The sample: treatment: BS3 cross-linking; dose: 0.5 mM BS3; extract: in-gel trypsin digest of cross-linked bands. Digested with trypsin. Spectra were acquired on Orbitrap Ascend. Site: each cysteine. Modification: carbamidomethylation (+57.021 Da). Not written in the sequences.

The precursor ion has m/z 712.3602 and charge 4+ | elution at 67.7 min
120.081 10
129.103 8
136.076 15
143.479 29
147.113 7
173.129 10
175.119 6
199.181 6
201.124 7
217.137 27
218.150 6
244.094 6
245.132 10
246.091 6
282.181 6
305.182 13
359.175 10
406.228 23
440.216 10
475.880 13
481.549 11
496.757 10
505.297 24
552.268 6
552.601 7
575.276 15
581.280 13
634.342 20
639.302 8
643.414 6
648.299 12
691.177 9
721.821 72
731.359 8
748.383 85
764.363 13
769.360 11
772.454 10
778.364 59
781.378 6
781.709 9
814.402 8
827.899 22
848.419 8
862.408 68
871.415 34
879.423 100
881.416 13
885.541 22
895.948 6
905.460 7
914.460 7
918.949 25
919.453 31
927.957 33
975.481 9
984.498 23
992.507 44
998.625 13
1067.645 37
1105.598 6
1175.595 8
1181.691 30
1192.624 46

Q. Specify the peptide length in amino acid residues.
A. Peptide length = 25 residues.

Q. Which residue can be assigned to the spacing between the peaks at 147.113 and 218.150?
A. The spacing comes out at 71.037. That corresponds to alanine (A), residue mass 71.037.

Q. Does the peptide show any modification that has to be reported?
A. Yes, it is modified: oxidation on M12.

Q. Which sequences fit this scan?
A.
- EFDNKGVRDYAM(ox)IVSLLMNEVTSAK - 99%

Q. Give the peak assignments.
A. {"879.423": "y8", "748.383": "y7", "721.821": "b12 2+", "778.364": "b13 2+", "1192.624": "y11", "992.507": "y9", "871.415": "b15 2+", "927.957": "b16 2+", "919.453": "b16-H2O 2+ isotope", "217.137": "internal-LM-CO", "918.949": "b16-H2O 2+", "505.297": "y5", "406.228": "y4", "984.498": "b17 2+", "827.899": "b14 2+", "634.342": "y6", "136.076": "imm(Y)", "305.182": "y3", "581.280": "b15 3+", "648.299": "b11 2+", "481.549": "b12 3+", "769.360": "b13-H2O 2+", "440.216": "y8 2+", "245.132": "internal-LM", "359.175": "internal-LMN", "496.757": "y9 2+", "120.081": "imm(F)", "781.709": "b20 3+ isotope", "975.481": "y9-NH3", "731.359": "y7-NH3", "1175.595": "y11-NH3", "639.302": "b11-H2O 2+", "129.103": "y1-H2O", "814.402": "b21 3+", "552.601": "b14 3+ isotope", "201.124": "y2-NH3", "147.113": "y1", "552.268": "b14 3+", "1105.598": "y10", "218.150": "y2", "244.094": "internal-NE", "781.378": "b20 3+", "246.091": "internal-MN"}

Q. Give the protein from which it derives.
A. Chromosome condensation protein dpy-27 (dpy-27, P48996), residues 1138 to 1162.

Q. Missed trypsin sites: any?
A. 2, located after K5 and R8.

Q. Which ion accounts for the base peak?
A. The peak at m/z 879.423 is the ion y8, which here means the last 8 residues (MNEVTSAK), charge 1+.